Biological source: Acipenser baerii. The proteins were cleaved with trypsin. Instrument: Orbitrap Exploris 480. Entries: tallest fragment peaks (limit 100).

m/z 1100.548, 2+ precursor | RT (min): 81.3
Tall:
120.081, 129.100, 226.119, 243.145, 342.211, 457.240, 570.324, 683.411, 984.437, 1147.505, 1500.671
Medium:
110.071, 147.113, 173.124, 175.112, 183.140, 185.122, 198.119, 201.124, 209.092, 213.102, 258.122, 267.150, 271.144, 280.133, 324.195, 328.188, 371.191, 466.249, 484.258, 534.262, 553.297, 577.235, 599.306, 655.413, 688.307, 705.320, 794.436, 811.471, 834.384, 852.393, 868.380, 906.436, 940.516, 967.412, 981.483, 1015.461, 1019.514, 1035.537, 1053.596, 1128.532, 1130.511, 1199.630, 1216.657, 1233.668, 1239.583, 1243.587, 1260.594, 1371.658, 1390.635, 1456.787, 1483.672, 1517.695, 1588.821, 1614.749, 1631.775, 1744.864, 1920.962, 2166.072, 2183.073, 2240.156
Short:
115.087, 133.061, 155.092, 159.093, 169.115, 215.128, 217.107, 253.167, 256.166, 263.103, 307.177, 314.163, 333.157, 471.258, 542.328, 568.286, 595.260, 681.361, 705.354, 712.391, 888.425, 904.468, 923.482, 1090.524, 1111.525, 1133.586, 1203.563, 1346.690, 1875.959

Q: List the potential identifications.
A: NKVDLIQELYKEDQGFFN
Match confidence: 99%

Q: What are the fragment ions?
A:
- 120.081: F immonium
- 133.061: y1
- 226.119: b2-NH3
- 243.145: b2
- 263.103: y2-NH3
- 280.133: y2
- 328.188: internal VDL
- 333.157: internal QGF
- 342.211: b3
- 371.191: internal IQE
- 457.240: b4
- 542.328: a5
- 553.297: b5-NH3
- 570.324: b5
- 595.260: y5-NH3
- 655.413: a6
- 683.411: b6
- 794.436: b7-NH3
- 811.471: b7
- 923.482: b8-NH3
- 940.516: b8
- 967.412: y8-NH3
- 984.437: y8
- 1053.596: b9
- 1147.505: y9
- 1199.630: b10-NH3
- 1216.657: b10
- 1243.587: y10-NH3
- 1260.594: y10
- 1456.787: b12-NH3
- 1500.671: y12-NH3
- 1517.695: y12
- 1588.821: b13
- 1920.962: b16

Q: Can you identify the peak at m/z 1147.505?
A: You are looking at y9 at m/z 1147.505, which corresponds to the last 9 residues (YKEDQGFFN), charge 1+.

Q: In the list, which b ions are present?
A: b2, b3, b4, b5, b6, b7, b8, b9, b10, b13 and b16.

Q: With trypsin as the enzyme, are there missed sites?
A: Number missed: 2, directly after K2 and K11.